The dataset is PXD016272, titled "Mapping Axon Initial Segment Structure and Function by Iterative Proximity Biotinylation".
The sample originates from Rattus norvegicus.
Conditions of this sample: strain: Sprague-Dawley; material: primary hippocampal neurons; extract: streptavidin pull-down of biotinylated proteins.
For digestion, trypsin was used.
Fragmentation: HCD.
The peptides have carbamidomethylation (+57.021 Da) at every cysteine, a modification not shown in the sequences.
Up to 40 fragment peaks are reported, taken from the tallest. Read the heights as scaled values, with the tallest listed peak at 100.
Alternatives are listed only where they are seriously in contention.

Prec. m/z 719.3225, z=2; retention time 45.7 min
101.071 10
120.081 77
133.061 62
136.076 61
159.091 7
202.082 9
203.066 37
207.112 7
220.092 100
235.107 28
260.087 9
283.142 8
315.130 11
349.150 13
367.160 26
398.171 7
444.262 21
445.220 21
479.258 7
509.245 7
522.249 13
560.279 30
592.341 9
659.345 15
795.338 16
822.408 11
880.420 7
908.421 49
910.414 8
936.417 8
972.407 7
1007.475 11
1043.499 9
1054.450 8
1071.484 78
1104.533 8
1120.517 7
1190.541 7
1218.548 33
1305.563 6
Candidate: VSQGHNGDLYFSN
Conf.: 0.99
Also possible: none close
Explained intensity: 73%; Bonds covered: 6 of 12; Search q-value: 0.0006; Source protein: Neurofascin (Nfasc, P97685)
Identified fragments:
101.071: Q immonium
120.081: F immonium
133.061: y1
136.076: Y immonium
202.082: y2-H2O
203.066: y2-NH3
207.112: int. FS-CO
220.092: y2
235.107: int. FS
349.150: y3-H2O
367.160: y3
398.171: b8++
509.245: b5
795.338: b8
880.420: a9
908.421: b9
1054.450: b10-NH3
1071.484: b10
1218.548: b11